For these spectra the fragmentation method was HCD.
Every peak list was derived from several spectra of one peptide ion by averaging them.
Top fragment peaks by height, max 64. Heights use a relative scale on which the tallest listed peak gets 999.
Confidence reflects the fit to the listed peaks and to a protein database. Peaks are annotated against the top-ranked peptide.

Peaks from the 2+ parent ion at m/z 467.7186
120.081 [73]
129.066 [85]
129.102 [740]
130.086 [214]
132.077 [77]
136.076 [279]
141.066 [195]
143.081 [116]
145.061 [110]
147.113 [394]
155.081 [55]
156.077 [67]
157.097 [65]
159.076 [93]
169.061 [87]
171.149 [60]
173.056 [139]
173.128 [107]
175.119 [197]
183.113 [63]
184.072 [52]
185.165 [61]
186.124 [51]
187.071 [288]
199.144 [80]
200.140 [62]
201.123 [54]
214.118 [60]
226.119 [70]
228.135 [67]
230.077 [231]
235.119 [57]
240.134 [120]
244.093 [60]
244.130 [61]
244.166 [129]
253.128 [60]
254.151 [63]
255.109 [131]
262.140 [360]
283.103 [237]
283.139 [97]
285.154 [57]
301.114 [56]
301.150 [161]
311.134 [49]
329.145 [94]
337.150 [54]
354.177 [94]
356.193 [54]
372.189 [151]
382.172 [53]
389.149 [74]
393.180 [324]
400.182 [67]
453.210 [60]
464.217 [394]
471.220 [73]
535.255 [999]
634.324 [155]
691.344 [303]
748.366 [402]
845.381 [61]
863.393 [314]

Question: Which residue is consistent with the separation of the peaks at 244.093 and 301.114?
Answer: Difference 57.021, in line with glycine (G) (residue mass 57.021).

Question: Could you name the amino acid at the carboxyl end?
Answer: Lysine (K)

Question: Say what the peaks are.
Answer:
147.113 → y1
262.140 → y2
393.180 → y3
464.217 → y4
535.255 → y5
634.324 → y6
691.344 → y7
748.366 → y8
863.393 → y9
187.071 → b2
244.093 → b3
301.114 → b4
400.182 → b5
471.220 → b6
129.102 → y1-H2O
130.086 → y1-NH3
244.130 → y2-H2O
845.381 → y9-H2O
169.061 → b2-H2O
283.103 → b4-H2O
382.172 → b5-H2O
453.210 → b6-H2O
159.076 → a2
372.189 → a5
143.081 → int AA
145.061 → int N(deam)G-CO
157.097 → int GV
173.056 → int N(deam)G
214.118 → int GGV
228.135 → int GVA
230.077 → int N(deam)GG
285.154 → int GGVA
329.145 → int N(deam)GGV
389.149 → int AAMD

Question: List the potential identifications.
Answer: AN(deam)GGVAAMDK
ID confidence: 0.99

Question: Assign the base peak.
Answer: m/z 535.255: y5, the last 5 residues (AAMDK), charge 1+.

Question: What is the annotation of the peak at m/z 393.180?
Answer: The peak at m/z 393.180 is the ion y3, which here means the last 3 residues (MDK), charge 1+.

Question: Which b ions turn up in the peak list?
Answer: b2, b3, b4, b5 and b6.

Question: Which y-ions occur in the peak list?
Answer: y1, y2, y3, y4, y5, y6, y7, y8 and y9.